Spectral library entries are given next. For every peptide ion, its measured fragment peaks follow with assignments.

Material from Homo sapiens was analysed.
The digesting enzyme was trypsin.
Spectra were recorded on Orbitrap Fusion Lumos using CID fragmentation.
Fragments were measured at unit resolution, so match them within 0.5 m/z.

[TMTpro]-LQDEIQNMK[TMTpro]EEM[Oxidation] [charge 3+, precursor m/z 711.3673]
| 406.20 | 0.08 | y3-H2O
| 451.44 | 0.29 |
| 452.41 | 0.15 |
| 551.45 | 0.13 | y6^2
| 573.40 | 0.22 | b7^2
| 615.34 | 0.18 | y7^2
| 618.57 | 0.14 |
| 636.37 | 0.12 |
| 639.00 | 0.19 | b8^2
| 647.00 | 0.28 |
| 656.08 | 0.28 |
| 661.79 | 0.56 |
| 662.59 | 0.22 |
| 681.31 | 0.08 |
| 685.23 | 1.00 |
| 686.34 | 0.08 |
| 688.21 | 0.09 |
| 689.82 | 0.12 |
| 691.72 | 0.21 |
| 693.28 | 0.22 |
| 699.49 | 0.13 |
| 700.43 | 0.12 |
| 702.65 | 0.24 |
| 705.37 | 0.09 | precursor-H2O^3
| 748.49 | 0.09 |
| 776.58 | 0.07 |
| 777.47 | 0.08 |
| 790.36 | 0.13 | b4
| 797.78 | 0.23 |
| 798.38 | 0.11 |
| 805.52 | 0.08 |
| 839.93 | 0.09 |
| 841.12 | 0.24 |
| 855.00 | 0.40 | b9^2
| 856.40 | 0.11 | y4
| 863.18 | 0.12 |
| 903.48 | 0.17 | b5
| 919.59 | 0.28 | b10^2
| 927.51 | 0.25 |
| 983.95 | 0.24 | b11^2
Confidence in the match: high, 95%